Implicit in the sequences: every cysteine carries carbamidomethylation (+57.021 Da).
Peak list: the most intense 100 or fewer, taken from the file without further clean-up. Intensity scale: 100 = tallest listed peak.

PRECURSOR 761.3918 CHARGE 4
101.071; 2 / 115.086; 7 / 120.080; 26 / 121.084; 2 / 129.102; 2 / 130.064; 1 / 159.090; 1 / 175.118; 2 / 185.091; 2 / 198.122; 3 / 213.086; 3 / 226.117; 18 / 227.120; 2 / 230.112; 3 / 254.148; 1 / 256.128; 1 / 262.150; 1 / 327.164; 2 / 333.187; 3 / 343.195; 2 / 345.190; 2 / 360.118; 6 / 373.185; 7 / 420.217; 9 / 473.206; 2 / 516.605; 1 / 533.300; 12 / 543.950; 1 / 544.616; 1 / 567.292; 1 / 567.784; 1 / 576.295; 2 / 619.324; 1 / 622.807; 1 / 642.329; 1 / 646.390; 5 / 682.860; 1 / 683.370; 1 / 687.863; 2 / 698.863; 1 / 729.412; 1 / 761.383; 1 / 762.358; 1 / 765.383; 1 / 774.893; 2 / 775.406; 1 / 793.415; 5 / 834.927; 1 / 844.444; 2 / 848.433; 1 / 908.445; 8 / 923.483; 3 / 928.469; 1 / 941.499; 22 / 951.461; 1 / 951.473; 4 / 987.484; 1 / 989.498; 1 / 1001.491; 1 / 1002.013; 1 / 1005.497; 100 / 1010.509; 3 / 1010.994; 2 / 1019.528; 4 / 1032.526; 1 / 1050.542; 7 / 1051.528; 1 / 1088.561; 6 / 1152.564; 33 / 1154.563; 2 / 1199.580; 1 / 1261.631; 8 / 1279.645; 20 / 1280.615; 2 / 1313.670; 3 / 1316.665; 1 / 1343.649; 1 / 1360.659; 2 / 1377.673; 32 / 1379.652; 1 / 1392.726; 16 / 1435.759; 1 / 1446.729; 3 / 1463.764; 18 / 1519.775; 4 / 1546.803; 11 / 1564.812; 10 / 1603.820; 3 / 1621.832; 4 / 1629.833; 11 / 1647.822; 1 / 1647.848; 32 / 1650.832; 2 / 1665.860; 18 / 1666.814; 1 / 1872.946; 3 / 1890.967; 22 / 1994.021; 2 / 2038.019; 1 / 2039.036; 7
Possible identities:
1) GTLKGHNGWVTQIATTPQFPDM[+15.9949]ILSASR, very high, 99%
Modifications: oxidation on M22
Monoisotopic mass: 3041.5393 Da
Matched intensity: 87%
Bond coverage: 19 of 27
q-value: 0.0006
Taxon: Homo sapiens
Neutral mass: 3041.538 Da
Order taken from the database: G1-W9
Identified fragments: 101.07 = Q immonium, 120.08 = F immonium, 121.08 = F immonium isotope, 159.09 = W immonium, 175.12 = y1, 185.09 = int. PD-CO, 198.12 = int. PQ-CO, 213.09 = int. PD, 226.12 = int. PQ, 227.12 = int. PQ isotope, 230.11 = int. TQ, 254.15 = b3-H2O, 262.15 = y2, 327.16 = int. TPQ, 333.19 = y3, 343.20 = int. TQI, 360.12 = int. PDM[+15.9949], 373.19 = int. PQF, 420.22 = y4, 473.21 = int. PDM[+15.9949]I, 533.30 = y5, 567.29 = b11-H2O++, 567.78 = b11-NH3++, 576.30 = b11++, 646.39 = y6, 687.86 = b13-H2O++, 761.38 = precursor++++, 775.41 = y7-H2O, 793.42 = y7, 844.44 = y8-CH4SO, 908.45 = y8, 923.48 = a9, 941.50 = y9-CH4SO, 951.47 = b9, 987.48 = y9-H2O, 1005.50 = y9, 1010.51 = b19-H2O++, 1019.53 = b19++, 1032.53 = b10-H2O, 1050.54 = b10, 1088.56 = y10-CH4SO, 1152.56 = y10, 1261.63 = b12-H2O, 1279.65 = b12, 1280.62 = y11, 1313.67 = y12-CH4SO, 1360.66 = y12-NH3, 1377.67 = y12, 1392.73 = b13, 1446.73 = b14-NH3, 1463.76 = b14, 1546.80 = b15-H2O, 1564.81 = b15, 1647.85 = b16-H2O, 1665.86 = b16, 1872.95 = b18-H2O, 1890.97 = b18, 2038.02 = b19

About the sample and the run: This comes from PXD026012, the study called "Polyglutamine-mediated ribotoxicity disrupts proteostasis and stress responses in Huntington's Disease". The study covers Homo sapiens and Mus musculus. Recorded for this sample: method: HCD, Orbitrap MS/MS peak list (MaxQuant). Protease for the digest: trypsin. The peak lists were processed by MaxQuant, which moves fragments of known charge to their 1+ m/z.